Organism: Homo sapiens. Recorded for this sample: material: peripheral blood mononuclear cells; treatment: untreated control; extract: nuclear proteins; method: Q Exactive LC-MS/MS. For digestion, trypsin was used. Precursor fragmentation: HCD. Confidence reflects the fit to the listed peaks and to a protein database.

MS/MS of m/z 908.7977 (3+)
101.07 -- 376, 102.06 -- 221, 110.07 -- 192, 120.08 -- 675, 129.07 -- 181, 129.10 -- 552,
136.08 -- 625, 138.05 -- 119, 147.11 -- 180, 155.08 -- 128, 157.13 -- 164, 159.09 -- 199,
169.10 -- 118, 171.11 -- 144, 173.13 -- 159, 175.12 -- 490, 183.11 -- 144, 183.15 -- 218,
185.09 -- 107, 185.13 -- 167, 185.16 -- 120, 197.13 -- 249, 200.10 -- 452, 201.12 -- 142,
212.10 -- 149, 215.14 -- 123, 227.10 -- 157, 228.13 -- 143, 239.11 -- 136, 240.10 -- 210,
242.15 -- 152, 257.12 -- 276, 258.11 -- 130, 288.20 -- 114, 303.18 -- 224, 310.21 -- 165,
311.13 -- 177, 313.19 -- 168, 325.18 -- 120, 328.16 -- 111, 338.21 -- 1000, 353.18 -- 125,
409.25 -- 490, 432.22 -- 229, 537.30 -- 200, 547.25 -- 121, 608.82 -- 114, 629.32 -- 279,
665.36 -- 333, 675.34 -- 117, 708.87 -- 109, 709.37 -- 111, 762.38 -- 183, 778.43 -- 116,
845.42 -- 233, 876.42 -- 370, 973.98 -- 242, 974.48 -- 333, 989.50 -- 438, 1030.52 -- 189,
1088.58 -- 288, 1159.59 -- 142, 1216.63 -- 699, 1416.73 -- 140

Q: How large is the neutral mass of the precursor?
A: M = (m/z − 1.00728) × 3 = 2723.371 Da.

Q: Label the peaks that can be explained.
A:
175.12 y1 +R
303.18 y2 +Q
432.22 y3 +E
547.25 y4 +D
675.34 y5 +K
762.38 y6 +S
876.42 y7 +N
989.50 y8 +L
1088.58 y9 +V
1159.59 y10 +A
1216.63 y11 +G
608.82 y11++
1416.73 y13 +SI
708.87 y13++
845.42 y16++ +SAD
973.98 y19++ +GAE
1030.52 y20++ +L
338.21 b3 +(pyro)-QLL
409.25 b4 +A
537.30 b5 +Q
665.36 b6 +Q
197.13 a2
310.21 a3
129.07 internal-GA
157.13 internal-LA-CO
171.11 internal-LG
173.13 internal-SI-CO
183.11 internal-SI-H2O
185.13 internal-LA
200.10 internal-AQ
201.12 internal-SI
228.13 internal-LN
240.10 internal-EQ-H2O
242.15 internal-QL
257.12 internal-QQ
258.11 internal-EQ
313.19 internal-LAQ
328.16 internal-AQQ
101.07 imm(Q)
102.06 imm(E)
709.37 y13++ isotope
974.48 y19++ isotope

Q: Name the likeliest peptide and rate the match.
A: (pyro)-QLLAQQLGAESADSIGAVLNSKDEQR (99%)

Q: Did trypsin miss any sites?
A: 1 altogether: after K22.

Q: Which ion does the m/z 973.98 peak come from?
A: The peak at m/z 973.98 is the ion y19++, which here means the last 19 residues (GAESADSIGAVLNSKDEQR), charge 2+.

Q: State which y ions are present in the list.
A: y1, y2, y3, y4, y5, y6, y7, y8, y9, y10, y11, y13, y16, y19 and y20.

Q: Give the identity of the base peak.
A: What appears at m/z 338.21 is b3, namely the first 3 residues (QLL), charge 1+.